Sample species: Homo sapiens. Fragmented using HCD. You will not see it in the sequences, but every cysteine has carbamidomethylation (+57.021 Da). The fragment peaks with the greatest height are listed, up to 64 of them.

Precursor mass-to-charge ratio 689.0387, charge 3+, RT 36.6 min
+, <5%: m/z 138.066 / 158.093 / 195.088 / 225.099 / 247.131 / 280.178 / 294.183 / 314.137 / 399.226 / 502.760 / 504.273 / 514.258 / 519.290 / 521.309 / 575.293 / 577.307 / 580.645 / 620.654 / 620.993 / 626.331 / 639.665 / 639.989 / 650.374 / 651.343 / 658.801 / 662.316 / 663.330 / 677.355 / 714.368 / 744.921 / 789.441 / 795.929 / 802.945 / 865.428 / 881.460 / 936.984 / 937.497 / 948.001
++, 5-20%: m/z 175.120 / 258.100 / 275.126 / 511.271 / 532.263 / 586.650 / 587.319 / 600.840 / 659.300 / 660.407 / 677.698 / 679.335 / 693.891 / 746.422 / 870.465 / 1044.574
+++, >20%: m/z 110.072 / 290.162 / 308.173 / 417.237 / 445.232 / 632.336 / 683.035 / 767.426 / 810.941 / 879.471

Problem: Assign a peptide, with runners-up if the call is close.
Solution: LGHHSFSVRPGTEATISIR
Match probability: 99%

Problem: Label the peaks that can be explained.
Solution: y(16)^2 = 879.471 | y(15)^2 = 810.941 | b(3) = 308.173 | b(3)-H2O = 290.162 | H immonium = 110.072 | y(14)^2 = 767.426 | precursor-H2O^3 = 683.035 | b(4) = 445.232 | y(17)^3 = 632.336 | a(4) = 417.237 | int(HH) = 275.126 | y(1) = 175.120 | y(13)^2 = 693.891 | y(10) = 1044.574 | b(5) = 532.263 | y(16)^3 = 586.650 | b(9)^2 = 511.271 | y(16)-H2O^2 = 870.465 | y(6) = 660.407 | b(6) = 679.335 | y(11)^2 = 600.840 | b(5)-H2O = 514.258 | y(18)^3 = 651.343 | int(HH-CO) = 247.131 | y(12)^2 = 650.374 | int(HS) = 225.099 | int(GH) = 195.088 | b(8) = 865.428 | a(3) = 280.178 | y(1)-NH3 = 158.093 | y(17)^2 = 948.001 | b(18)-H2O^2 = 936.984 | b(9)-NH3^2 = 502.760